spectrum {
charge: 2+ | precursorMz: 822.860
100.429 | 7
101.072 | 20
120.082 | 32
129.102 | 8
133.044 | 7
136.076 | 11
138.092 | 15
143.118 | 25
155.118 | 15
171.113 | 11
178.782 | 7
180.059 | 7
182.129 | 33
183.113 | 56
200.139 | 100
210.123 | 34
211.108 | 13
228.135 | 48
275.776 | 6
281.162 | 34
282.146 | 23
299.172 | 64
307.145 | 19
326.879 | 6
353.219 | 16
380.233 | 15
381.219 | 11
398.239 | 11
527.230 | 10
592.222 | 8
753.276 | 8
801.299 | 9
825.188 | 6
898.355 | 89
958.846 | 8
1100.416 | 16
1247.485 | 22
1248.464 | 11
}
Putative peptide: QVAVFSDPNC[Carbamidomethyl]GYC[Carbamidomethyl]K
Confidence in the match: very high, 99%
Modified residues: carbamidomethylation on C10 and carbamidomethylation on C13
Bonds covered: 8 of 13
Measured neutral mass: 1643.705 Da
Residues the ladder does not order: Q1-V2, S6-D7, N9-C10, G11-Y12, C13-K14
Peak annotations: a2 at 200.14; y7 at 898.36; b3 at 299.17; b2 at 228.14; b3-H2O at 281.16; b2-H2O at 210.12; Imm-F at 120.08; int(VA-CO) at 143.12; b3-NH3 at 282.15; y10 at 1247.49; a1 at 101.07; y2 at 307.15; y9 at 1100.42; b4-H2O at 380.23; b2-NH3 at 211.11; b4 at 398.24; b4-NH3 at 381.22; Imm-Y at 136.08; int(VA) at 171.11; y4 at 527.23; y6 at 801.30; int(PNC[Carbamidomethyl]GY) at 592.22; y1-H2O at 129.10; Imm-C(cam) at 133.04

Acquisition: The sample derives from Cupriavidus necator H16. The proteins underwent trypsin digestion. Mass spectrometer used: Q Exactive HF. Multiply charged fragments may be listed at their singly charged m/z, since the data were charge-deconvoluted.